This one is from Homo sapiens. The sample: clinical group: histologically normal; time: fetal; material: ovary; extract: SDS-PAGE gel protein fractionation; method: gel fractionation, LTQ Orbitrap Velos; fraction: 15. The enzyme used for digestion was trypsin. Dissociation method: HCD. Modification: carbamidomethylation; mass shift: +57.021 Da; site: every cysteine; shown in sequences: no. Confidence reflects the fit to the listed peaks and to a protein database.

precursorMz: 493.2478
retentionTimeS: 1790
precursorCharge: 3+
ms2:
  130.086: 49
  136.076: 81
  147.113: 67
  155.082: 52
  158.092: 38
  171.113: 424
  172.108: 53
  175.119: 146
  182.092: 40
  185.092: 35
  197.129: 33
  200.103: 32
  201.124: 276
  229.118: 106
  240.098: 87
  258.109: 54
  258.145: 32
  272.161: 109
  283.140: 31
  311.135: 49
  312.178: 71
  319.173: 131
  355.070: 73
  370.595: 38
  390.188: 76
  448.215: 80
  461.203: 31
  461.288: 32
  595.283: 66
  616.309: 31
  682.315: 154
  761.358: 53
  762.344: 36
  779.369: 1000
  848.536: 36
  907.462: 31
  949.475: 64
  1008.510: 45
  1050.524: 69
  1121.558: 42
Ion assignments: 175.119 (y1 +R) | 319.173 (y3 +SG) | 448.215 (y4 +E) | 595.283 (y5 +F) | 682.315 (y6 +S) | 779.369 (y7 +P) | 390.188 (y7++) | 907.462 (y8 +K) | 1008.510 (y9 +T) | 158.092 (y1-NH3) | 761.358 (y7-H2O) | 762.344 (y7-NH3) | 172.108 (QA-CO internal) | 185.092 (PS internal) | 200.103 (QA internal) | 240.098 (EQ-H2O internal) | 258.109 (EQ internal) | 461.203 (PSFE internal)
Ranking:
* (+42.01)-VEQATKPSFESGR (confidence 90%)
* VEQATK(+42.01)PSFESGR (confidence 10%)
Same sequence; the site is what is uncertain.
Mods: acetylation on the N-terminus; Mass error: +0.5 ppm; Matched intensity: 54%; Source protein: RNA-binding motif protein, X chromosome (RBMX, P38159); Position in protein: 81-93; Taxon: Homo sapiens; Precursor neutral mass: 1476.722 Da; Order taken from the database: V1-A4, S11-G12